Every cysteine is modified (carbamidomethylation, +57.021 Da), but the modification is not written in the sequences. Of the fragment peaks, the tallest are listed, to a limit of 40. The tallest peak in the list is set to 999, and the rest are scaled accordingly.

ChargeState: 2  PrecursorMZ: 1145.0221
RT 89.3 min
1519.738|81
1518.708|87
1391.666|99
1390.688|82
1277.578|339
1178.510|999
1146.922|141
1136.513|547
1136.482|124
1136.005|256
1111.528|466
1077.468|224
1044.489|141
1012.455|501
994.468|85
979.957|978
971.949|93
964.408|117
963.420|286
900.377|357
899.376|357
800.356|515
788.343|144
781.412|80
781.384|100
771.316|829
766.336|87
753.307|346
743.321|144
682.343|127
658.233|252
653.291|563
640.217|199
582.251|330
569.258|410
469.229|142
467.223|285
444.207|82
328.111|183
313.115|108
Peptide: DSQPDDIQLVTNYFADYER - high
Mods: none
Monoisotopic mass: 2288.0233 Da
Measured neutral mass: 2288.030 Da
Peaks accounted for: 467.223 is y3+; 582.251 is y4+; 653.291 is y5+; 800.356 is y6+; 963.420 is y7+; 1077.468 is y8+; 1178.510 is y9+; 1277.578 is y10+; 1518.708 is y12+; 979.957 is y16++; 658.233 is b6+; 771.316 is b7+; 899.376 is b8+; 1012.455 is b9+; 1111.528 is b10+; 313.115 is b3-H2O+; 640.217 is b6-H2O+; 753.307 is b7-H2O+; 743.321 is a7+; 1136.005 is precursor-H2O++; 1136.513 is precursor-NH3++; 328.111 is internal PDD; 569.258 is internal PDDIQ; 682.343 is internal PDDIQL; 900.377 is b8+ isotope

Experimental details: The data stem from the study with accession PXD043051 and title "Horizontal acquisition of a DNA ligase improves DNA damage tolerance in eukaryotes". Origin (species): Adineta vaga. Proteolytic enzyme: trypsin. Run on timsTOF Pro.